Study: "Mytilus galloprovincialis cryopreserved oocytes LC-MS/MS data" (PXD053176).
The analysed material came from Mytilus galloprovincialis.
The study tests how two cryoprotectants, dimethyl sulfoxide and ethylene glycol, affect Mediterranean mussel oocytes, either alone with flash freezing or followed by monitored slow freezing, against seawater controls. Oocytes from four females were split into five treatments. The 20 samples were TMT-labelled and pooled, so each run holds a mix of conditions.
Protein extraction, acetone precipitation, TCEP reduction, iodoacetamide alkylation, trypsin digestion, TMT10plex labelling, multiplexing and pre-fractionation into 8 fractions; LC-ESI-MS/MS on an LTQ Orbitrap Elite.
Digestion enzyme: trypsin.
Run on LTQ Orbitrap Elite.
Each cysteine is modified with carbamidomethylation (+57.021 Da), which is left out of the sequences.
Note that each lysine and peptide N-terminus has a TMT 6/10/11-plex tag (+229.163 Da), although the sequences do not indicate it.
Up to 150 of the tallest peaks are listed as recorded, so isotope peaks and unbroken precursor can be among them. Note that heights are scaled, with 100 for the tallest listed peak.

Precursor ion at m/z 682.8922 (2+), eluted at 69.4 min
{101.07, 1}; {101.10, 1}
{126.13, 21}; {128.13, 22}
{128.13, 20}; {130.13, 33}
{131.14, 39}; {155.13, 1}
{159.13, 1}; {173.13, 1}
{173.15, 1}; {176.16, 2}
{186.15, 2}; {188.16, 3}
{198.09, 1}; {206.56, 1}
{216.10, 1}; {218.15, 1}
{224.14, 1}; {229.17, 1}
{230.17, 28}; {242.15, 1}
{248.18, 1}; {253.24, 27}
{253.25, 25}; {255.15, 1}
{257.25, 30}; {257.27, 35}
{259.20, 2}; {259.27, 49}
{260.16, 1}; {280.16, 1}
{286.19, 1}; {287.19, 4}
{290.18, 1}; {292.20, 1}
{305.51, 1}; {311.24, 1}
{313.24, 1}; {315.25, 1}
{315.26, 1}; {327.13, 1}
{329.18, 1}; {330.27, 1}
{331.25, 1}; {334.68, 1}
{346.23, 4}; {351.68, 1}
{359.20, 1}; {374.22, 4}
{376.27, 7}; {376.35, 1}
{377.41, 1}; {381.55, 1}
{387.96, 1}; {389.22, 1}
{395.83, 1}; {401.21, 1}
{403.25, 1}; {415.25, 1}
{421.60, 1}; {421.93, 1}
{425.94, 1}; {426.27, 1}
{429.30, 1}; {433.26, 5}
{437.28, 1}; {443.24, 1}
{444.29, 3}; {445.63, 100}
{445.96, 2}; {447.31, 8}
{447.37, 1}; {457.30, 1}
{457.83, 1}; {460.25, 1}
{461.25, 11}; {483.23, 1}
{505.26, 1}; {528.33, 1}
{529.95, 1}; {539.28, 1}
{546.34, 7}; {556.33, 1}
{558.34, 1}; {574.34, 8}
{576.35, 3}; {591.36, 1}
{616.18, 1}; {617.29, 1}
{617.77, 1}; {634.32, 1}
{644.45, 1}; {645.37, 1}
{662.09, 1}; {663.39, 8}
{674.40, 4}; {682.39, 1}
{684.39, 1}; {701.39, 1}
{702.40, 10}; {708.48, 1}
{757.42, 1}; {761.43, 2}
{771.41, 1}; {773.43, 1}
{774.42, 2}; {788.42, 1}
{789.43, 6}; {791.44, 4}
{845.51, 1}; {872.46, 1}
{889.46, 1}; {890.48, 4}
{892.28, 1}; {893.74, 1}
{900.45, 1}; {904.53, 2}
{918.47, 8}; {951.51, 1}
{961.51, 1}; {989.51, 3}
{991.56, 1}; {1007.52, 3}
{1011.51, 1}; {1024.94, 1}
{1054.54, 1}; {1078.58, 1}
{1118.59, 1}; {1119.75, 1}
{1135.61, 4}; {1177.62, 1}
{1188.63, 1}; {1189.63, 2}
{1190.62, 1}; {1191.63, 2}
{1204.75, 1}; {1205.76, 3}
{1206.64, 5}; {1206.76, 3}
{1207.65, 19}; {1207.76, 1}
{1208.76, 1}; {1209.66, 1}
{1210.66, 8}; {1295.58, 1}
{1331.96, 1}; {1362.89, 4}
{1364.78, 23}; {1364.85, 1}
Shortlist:
- GSSLQSEAK 0.99
Calculated mass: 1363.7713 Da | Precursor mass error: -1.1 ppm | Explained intensity: 46% | Cleavages seen: 8 of 8 | Protein match: Vitellogenin (MGAL_10B083961, A0A8B6F3S5)
What each peak is: 376.27 y1 +K; 447.31 y2 +A; 576.35 y3 +E; 663.39 y4 +S; 791.44 y5 +Q; 904.53 y6 +L; 991.56 y7 +S; 287.19 b1 +G; 374.22 b2 +S; 461.25 b3 +S; 574.34 b4 +L; 702.40 b5 +Q; 789.43 b6 +S; 918.47 b7 +E; 989.51 b8 +A; 429.30 y2-H2O; 558.34 y3-H2O; 645.37 y4-H2O; 773.43 y5-H2O; 774.42 y5-NH3; 443.24 b3-H2O; 556.33 b4-H2O; 771.41 b6-H2O; 259.20 a1; 346.23 a2; 433.26 a3; 546.34 a4; 674.40 a5; 761.43 a6; 890.48 a7; 961.51 a8; 1364.78 parent; 329.18 internal SLQ; 101.07 Imm-Q; 230.17 cleaved tag; 126.13 reporter ion; 128.13 reporter ion; 128.13 reporter ion; 130.13 reporter ion; 131.14 reporter ion